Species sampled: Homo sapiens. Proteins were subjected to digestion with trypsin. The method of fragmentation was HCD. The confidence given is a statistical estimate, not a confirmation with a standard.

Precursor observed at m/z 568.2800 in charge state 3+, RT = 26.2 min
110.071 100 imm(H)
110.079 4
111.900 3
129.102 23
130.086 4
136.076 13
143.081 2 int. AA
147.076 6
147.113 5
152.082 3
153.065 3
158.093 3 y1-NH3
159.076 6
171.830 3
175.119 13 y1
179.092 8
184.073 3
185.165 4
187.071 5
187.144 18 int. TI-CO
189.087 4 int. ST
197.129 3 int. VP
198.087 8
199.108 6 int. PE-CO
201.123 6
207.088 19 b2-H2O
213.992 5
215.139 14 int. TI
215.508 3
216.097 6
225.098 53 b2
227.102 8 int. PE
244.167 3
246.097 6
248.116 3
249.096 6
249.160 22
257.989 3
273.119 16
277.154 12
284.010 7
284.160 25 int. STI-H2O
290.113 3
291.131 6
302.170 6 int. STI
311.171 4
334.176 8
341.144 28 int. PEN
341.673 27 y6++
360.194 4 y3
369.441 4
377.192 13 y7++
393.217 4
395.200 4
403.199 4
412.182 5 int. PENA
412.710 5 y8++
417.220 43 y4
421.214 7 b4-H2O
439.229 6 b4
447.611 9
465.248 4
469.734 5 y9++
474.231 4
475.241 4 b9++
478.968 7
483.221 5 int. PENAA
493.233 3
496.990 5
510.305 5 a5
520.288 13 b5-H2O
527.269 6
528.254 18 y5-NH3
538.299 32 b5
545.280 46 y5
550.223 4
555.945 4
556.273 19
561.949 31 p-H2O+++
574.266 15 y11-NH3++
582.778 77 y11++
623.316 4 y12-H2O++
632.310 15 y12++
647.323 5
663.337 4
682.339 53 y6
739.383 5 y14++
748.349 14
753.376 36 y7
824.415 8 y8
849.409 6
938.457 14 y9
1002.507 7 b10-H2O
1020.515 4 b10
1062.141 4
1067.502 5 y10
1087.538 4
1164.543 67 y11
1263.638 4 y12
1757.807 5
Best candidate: HSTIVPENAAHQGANR via the M+1 peak
Est. probability: 0.90
Elemental formula: C70H112N26O24; Share of listed intensity explained: 72%; From protein: Endoribonuclease Dicer (DICER1, Q9UPY3); Measured neutral mass: 1701.818 Da (M+1 peak)